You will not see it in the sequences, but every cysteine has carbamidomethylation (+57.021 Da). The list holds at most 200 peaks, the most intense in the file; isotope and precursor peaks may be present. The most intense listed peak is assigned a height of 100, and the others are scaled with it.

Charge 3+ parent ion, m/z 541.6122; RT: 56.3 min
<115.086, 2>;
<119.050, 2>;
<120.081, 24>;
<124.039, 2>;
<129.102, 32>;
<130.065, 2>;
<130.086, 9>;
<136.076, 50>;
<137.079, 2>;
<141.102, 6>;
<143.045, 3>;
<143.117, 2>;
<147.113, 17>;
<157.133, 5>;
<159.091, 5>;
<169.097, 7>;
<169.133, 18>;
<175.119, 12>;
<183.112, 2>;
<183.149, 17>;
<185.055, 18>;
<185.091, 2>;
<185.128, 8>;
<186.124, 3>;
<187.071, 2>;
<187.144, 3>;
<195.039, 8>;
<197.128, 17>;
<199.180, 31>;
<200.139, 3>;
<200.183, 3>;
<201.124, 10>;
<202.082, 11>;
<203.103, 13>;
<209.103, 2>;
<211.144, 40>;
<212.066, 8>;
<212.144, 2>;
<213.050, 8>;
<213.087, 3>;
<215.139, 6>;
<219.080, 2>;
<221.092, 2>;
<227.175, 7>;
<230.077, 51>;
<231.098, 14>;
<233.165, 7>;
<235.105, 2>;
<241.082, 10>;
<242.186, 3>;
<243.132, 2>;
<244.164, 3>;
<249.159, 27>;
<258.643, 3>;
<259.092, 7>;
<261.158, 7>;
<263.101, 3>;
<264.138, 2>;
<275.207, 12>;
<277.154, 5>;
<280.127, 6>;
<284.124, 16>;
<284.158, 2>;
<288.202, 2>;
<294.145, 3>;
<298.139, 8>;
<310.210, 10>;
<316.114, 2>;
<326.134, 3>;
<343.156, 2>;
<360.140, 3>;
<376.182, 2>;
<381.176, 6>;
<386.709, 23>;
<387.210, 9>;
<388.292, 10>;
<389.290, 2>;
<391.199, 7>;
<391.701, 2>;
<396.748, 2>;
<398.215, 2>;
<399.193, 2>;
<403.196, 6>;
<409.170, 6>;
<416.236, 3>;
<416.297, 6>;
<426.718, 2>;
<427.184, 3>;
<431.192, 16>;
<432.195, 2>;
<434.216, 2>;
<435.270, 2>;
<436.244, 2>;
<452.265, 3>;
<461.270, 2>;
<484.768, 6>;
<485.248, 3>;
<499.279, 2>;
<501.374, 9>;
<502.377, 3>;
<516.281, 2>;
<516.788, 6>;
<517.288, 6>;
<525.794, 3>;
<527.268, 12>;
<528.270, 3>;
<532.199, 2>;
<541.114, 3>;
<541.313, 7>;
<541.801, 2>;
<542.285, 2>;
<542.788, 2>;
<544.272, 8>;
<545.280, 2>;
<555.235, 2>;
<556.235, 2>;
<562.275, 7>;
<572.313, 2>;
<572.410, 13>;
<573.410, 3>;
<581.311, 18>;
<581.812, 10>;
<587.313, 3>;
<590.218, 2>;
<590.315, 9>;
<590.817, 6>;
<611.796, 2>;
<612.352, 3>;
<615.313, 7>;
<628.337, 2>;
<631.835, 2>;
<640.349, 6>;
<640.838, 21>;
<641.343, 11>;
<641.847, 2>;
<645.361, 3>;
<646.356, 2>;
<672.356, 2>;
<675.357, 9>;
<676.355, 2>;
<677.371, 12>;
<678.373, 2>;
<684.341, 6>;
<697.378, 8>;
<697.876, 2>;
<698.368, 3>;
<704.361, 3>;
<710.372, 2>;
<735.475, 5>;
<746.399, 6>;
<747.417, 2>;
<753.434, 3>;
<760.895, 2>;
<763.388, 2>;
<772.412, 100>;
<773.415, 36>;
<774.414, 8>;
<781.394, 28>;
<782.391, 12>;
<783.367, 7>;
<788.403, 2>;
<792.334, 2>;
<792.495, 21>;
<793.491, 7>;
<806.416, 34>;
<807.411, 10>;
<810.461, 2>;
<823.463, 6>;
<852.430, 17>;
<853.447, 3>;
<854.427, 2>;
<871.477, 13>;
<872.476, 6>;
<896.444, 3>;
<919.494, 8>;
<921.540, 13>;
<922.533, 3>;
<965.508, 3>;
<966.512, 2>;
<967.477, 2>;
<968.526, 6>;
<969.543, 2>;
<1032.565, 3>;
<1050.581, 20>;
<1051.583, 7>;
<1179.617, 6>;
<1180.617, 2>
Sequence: DNLTEEEGYALLKK
Posterior probability: 99%
Mods: none
Precursor error: -3.2 ppm
Share of listed intensity explained: 31%
Bond coverage: 12 of 13
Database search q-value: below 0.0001
Species: Nasonia vitripennis
Neutral mass: 1621.815 Da
Order taken from the database: D1-N2
Labelled peaks:
147.113  y1 +K
275.207  y2 +K
388.292  y3 +L
501.374  y4 +L
572.410  y5 +A
735.475  y6 +Y
792.495  y7 +G
396.748  y7++
921.540  y8 +E
461.270  y8++
1050.581  y9 +E
525.794  y9++
1179.617  y10 +E
590.315  y10++
640.838  y11++ +T
697.378  y12++ +L
230.077  b2 +DN
343.156  b3 +L
129.102  y1-H2O
130.086  y1-NH3
452.265  y8-H2O++
1032.565  y9-H2O
516.788  y9-H2O++
581.311  y10-H2O++
631.835  y11-H2O++
212.066  b2-H2O
213.050  b2-NH3
326.134  b3-NH3
427.184  b4-NH3
555.235  b5-H2O
202.082  a2
316.114  EEG internal
360.140  TEE internal
136.076  Y immonium
137.079  Y immonium isotope
502.377  y4 isotope
517.288  y9-H2O++ isotope
573.410  y5 isotope
581.812  y10-H2O++ isotope
590.817  y10++ isotope
641.343  y11++ isotope
641.847  y11++ 2nd isotope
697.876  y12++ isotope
793.491  y7 isotope
1051.583  y9 isotope
1180.617  y10 isotope
Probable co-eluting peptide: LIPADFIAPAQSHNK, charge 3, m/z 541.29; its peaks: b2 227.175, y3 398.215, y4 485.248, y6 684.341, y7 781.394, y8 852.430, y9 965.508

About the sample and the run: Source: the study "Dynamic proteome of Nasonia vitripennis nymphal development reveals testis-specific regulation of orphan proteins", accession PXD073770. This one is from Nasonia vitripennis. Digest: trypsin. Acquisition instrument: Q Exactive HF.